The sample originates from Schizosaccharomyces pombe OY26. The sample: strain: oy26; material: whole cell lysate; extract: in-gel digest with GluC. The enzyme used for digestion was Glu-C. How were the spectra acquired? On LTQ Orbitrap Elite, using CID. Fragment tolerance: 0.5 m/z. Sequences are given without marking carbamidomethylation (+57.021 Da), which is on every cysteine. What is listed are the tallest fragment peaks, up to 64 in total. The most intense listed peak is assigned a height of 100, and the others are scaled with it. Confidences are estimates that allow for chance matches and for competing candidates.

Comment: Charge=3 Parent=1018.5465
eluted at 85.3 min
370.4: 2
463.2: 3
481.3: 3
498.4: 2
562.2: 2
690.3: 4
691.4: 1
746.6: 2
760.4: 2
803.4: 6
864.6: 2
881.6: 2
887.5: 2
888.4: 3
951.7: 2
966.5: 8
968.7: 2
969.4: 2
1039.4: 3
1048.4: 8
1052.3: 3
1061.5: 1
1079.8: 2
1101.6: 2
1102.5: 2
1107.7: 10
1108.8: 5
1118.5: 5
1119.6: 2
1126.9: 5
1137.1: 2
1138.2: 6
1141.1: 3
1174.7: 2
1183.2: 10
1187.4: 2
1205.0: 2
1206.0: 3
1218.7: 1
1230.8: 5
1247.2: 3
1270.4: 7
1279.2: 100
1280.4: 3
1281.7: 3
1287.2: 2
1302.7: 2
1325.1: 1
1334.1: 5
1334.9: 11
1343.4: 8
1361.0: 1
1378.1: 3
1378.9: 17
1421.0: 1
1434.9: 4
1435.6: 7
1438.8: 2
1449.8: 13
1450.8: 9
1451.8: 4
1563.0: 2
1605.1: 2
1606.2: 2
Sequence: GKLAQPSVAVGDRVLLPAYGGSNIKVGEEE
Posterior probability: 0.99
Modified residues: none; Molecular formula: C134H221N37O44; Monoisotopic mass: 3052.6193 Da; Bond coverage: 11 of 29; Organism: Schizosaccharomyces pombe; Precursor neutral mass: 3052.618 Da; Residues whose order the peaks leave open: G1-K2, A4-V10, G11-D12, R13-V14, P17-A18, G20-N23, K25-V26, G27-E30
Assigned peaks:
370.4: 2 (none)
463.2: 3 (y4)
481.3: 3 (b5-NH3)
498.4: 2 (none)
562.2: 2 (none)
690.3: 4 (y6)
691.4: 1 (y6 13C)
746.6: 2 (none)
760.4: 2 (none)
803.4: 6 (y7)
864.6: 2 (none)
881.6: 2 (none)
887.5: 2 (none)
888.4: 3 (none)
951.7: 2 (none)
966.5: 8 (y18(2+))
968.7: 2 (b19(2+))
969.4: 2 (none)
1039.4: 3 (none)
1048.4: 8 (none)
1052.3: 3 (y20(2+))
1061.5: 1 (none)
1079.8: 2 (none)
1101.6: 2 (none)
1102.5: 2 (none)
1107.7: 10 (none)
1108.8: 5 (none)
1118.5: 5 (y11)
1119.6: 2 (y11 13C)
1126.9: 5 (none)
1137.1: 2 (none)
1138.2: 6 (none)
1141.1: 3 (none)
1174.7: 2 (none)
1183.2: 10 (none)
1187.4: 2 (none)
1205.0: 2 (none)
1206.0: 3 (none)
1218.7: 1 (none)
1230.8: 5 (none)
1247.2: 3 (none)
1270.4: 7 (none)
1279.2: 100 (none)
1280.4: 3 (none)
1281.7: 3 (y12)
1287.2: 2 (none)
1302.7: 2 (none)
1325.1: 1 (none)
1334.1: 5 (none)
1334.9: 11 (none)
1343.4: 8 (none)
1361.0: 1 (none)
1378.1: 3 (y27(2+))
1378.9: 17 (b14)
1421.0: 1 (none)
1434.9: 4 (y28(2+))
1435.6: 7 (none)
1438.8: 2 (none)
1449.8: 13 (y14)
1450.8: 9 (y14 13C)
1451.8: 4 (none)
1563.0: 2 (none)
1605.1: 2 (b16)
1606.2: 2 (b16 13C)